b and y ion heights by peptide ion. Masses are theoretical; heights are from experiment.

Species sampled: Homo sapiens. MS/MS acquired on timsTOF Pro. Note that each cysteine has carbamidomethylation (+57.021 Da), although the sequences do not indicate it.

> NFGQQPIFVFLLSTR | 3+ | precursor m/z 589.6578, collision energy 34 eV
262.119 ... 645 "b(2)"
363.199 ... 726 "y(3)"
447.199 ... 999 "b(4)"
476.283 ... 663 "y(4)"
575.257 ... 826 "b(5)"
589.367 ... 645 "y(5)"
736.435 ... 409 "y(6)"
785.394 ... 554 "b(7)"
835.504 ... 745 "y(7)"
932.462 ... 863 "b(8)"
982.572 ... 436 "y(8)"
1192.709 ... 572 "y(10)"

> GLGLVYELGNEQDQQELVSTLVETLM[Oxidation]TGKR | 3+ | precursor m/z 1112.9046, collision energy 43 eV
171.113 ... 44 "b(2)"
476.250 ... 999 "y(8)++"
603.350 ... 280 "b(6)"
608.318 ... 266 "y(5)"
732.393 ... 384 "b(7)"
845.477 ... 399 "b(8)"
902.498 ... 359 "b(9)"
951.493 ... 212 "y(8)"
1050.561 ... 108 "y(9)"
1096.565 ... 468 "y(19)++"
1145.584 ... 290 "b(11)"
1161.086 ... 320 "y(20)++"
1246.619 ... 221 "y(22)++"
1303.161 ... 521 "y(23)++"
1367.682 ... 300 "y(24)++"

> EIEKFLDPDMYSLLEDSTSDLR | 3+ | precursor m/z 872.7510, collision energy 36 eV
490.262 ... 402 "y(4)"
518.251 ... 760 "y(9)++"
544.269 ... 358 "b(9)++"
591.310 ... 716 "y(5)"
647.340 ... 352 "b(5)"
678.342 ... 540 "y(6)"
760.424 ... 415 "b(6)"
793.369 ... 396 "y(7)"
875.451 ... 220 "b(7)"
912.442 ... 452 "b(15)++"
922.411 ... 766 "y(8)"
1013.472 ... 999 "b(17)++"
1035.495 ... 377 "y(9)"
1107.512 ... 364 "b(19)++"
1148.579 ... 346 "y(10)"
1218.571 ... 295 "b(10)"
1235.611 ... 408 "y(11)"

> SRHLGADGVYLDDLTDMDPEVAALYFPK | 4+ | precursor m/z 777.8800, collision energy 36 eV
244.166 ... 425 "y(2)"
381.199 ... 755 "b(3)"
391.234 ... 920 "y(3)"
397.699 ... 889 "b(8)++"
494.283 ... 566 "b(4)"
528.765 ... 614 "b(10)++"
551.305 ... 566 "b(5)"
554.297 ... 834 "y(4)"
567.813 ... 858 "y(10)++"
585.307 ... 826 "b(11)++"
622.342 ... 677 "b(6)"
642.820 ... 826 "b(12)++"
667.381 ... 346 "y(5)"
700.334 ... 999 "b(13)++"
737.369 ... 621 "b(7)"
738.419 ... 425 "y(6)"
756.876 ... 637 "b(14)++"
794.390 ... 87 "b(8)"
798.884 ... 747 "y(14)++"
807.400 ... 362 "b(15)++"
809.456 ... 417 "y(7)"
864.913 ... 904 "b(16)++"
893.459 ... 480 "b(9)"
908.524 ... 338 "y(8)"
930.433 ... 472 "b(17)++"
987.947 ... 747 "b(18)++"
1037.567 ... 197 "y(9)"
1056.522 ... 417 "b(10)"
1100.994 ... 535 "b(20)++"
1134.619 ... 582 "y(10)"
1244.085 ... 370 "y(22)++"
1284.633 ... 338 "b(12)"
1399.660 ... 370 "b(13)"

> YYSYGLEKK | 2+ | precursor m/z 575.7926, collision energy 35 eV
275.208 ... 845 "y(2)"
404.250 ... 428 "y(3)"
414.166 ... 867 "b(3)"
574.356 ... 999 "y(5)"
737.419 ... 461 "y(6)"
824.451 ... 867 "y(7)"
987.515 ... 724 "y(8)"

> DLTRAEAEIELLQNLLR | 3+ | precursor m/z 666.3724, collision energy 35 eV
401.287 ... 380 "y(3)"
443.717 ... 564 "b(8)++"
500.259 ... 569 "b(9)++"
515.330 ... 275 "y(4)"
643.389 ... 659 "y(5)"
677.864 ... 415 "b(12)++"
686.347 ... 400 "b(6)"
756.473 ... 245 "y(6)"
757.384 ... 375 "b(7)"
869.557 ... 110 "y(7)"
886.427 ... 999 "b(8)"
998.599 ... 240 "y(8)"
999.511 ... 559 "b(9)"
1111.683 ... 320 "y(9)"
1128.553 ... 395 "b(10)"
1241.637 ... 589 "b(11)"
1354.721 ... 195 "b(12)"

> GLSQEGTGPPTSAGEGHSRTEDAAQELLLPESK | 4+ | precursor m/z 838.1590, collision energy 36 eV
460.240 ... 390 "y(4)"
515.246 ... 419 "b(5)"
573.324 ... 742 "y(5)"
686.408 ... 276 "y(6)"
730.337 ... 628 "b(8)"
991.003 ... 638 "y(18)++"
1025.490 ... 999 "b(11)"
1262.120 ... 647 "y(24)++"
1332.610 ... 666 "b(27)++"

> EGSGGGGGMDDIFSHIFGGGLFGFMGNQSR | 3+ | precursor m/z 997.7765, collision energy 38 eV
331.125 ... 302 "b(4)"
388.146 ... 442 "b(5)"
420.195 ... 368 "y(7)++"
502.189 ... 254 "b(7)"
504.252 ... 421 "y(4)"
522.240 ... 416 "y(9)++"
559.211 ... 307 "b(8)"
561.274 ... 517 "y(5)"
578.782 ... 513 "y(10)++"
635.803 ... 648 "y(12)++"
664.314 ... 215 "y(13)++"
690.251 ... 473 "b(9)"
692.314 ... 648 "y(6)"
702.778 ... 473 "b(15)++"
737.848 ... 399 "y(14)++"
759.320 ... 806 "b(16)++"
805.278 ... 333 "b(10)"
832.854 ... 639 "b(17)++"
839.383 ... 245 "y(7)"
861.365 ... 272 "b(18)++"
889.876 ... 324 "b(19)++"
896.404 ... 999 "y(8)"
906.436 ... 263 "y(17)++"
918.386 ... 237 "b(20)++"
920.305 ... 386 "b(11)"
974.928 ... 381 "b(21)++"
979.970 ... 311 "y(18)++"
1033.389 ... 53 "b(12)"
1036.512 ... 315 "y(19)++"
1043.473 ... 259 "y(9)"
1048.463 ... 324 "b(22)++"
1150.507 ... 245 "b(24)++"
1151.539 ... 368 "y(21)++"
1180.458 ... 145 "b(13)"
1213.578 ... 153 "y(11)"
1216.028 ... 162 "b(25)++"
1217.059 ... 473 "y(22)++"
1245.570 ... 210 "y(23)++"
1270.600 ... 215 "y(12)"
1274.081 ... 579 "y(24)++"
1327.621 ... 241 "y(13)"
1331.102 ... 460 "y(26)++"
1359.613 ... 232 "y(27)++"
1365.589 ... 197 "b(28)++"
1403.129 ... 232 "y(28)++"
1474.690 ... 206 "y(14)"

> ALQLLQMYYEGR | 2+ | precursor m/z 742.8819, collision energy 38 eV
313.187 ... 757 "b(3)"
361.183 ... 521 "y(3)"
426.271 ... 654 "b(4)"
524.246 ... 602 "y(4)"
539.355 ... 470 "b(5)"
667.414 ... 529 "b(6)"
687.310 ... 999 "y(5)"
798.454 ... 353 "b(7)"
818.350 ... 742 "y(6)"
946.409 ... 367 "y(7)"
1059.493 ... 330 "y(8)"
1172.577 ... 66 "y(9)"
1300.635 ... 272 "y(10)"

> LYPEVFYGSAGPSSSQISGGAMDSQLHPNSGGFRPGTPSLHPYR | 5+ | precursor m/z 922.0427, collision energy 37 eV
503.250 ... 812 "b(4)"
572.294 ... 911 "y(4)"
602.318 ... 779 "b(5)"
749.387 ... 791 "b(6)"
920.466 ... 582 "y(17)++"
988.996 ... 593 "y(18)++"
1045.538 ... 999 "y(19)++"
1127.541 ... 724 "b(10)"
1670.770 ... 395 "b(16)"